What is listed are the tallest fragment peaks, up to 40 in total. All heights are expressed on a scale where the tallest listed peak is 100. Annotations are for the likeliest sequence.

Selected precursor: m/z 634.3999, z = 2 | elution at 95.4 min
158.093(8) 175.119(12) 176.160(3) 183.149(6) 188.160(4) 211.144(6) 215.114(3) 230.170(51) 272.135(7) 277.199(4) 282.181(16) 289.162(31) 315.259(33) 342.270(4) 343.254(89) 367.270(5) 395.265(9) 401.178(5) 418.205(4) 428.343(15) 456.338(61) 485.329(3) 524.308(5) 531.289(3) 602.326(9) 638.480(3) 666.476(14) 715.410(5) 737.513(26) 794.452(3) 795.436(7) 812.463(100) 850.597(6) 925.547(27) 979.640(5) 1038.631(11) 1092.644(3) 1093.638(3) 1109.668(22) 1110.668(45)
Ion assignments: 158.093 (y1-NH3), 175.119 (y1), 183.149 (internal IP-CO), 211.144 (internal IP), 215.114 (y2-NH3), 230.170 (whole tag), 272.135 (y3-NH3), 282.181 (internal PIA), 289.162 (y3), 315.259 (a1), 343.254 (b1), 395.265 (internal IPIA), 401.178 (y4-NH3), 418.205 (y4), 428.343 (a2), 456.338 (b2), 524.308 (internal PIAIE), 531.289 (y5), 602.326 (y6), 638.480 (a4), 666.476 (b4), 715.410 (y7), 737.513 (b5), 794.452 (y8-H2O), 795.436 (y8-NH3), 812.463 (y8), 850.597 (b6), 925.547 (y9), 979.640 (b7)
Likeliest peptide: (+229.16)-LIPIAIEGGR [almost certain, 99%]
Modifications: a TMT 6/10/11-plex tag on the N-terminus; Matched intensity: 84%; Stretches of unproven order: none

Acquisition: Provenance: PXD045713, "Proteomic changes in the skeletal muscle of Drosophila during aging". Species sampled: Drosophila melanogaster. Sample conditions: run type: fraction series; strain: w1118; material: thorax (skeletal muscle), male; mixed conditions: age 1 week and 8 weeks; fraction: 9. The protein sample was treated with trypsin for digestion. Spectra were acquired by HCD fragmentation; the instrument was Orbitrap Fusion.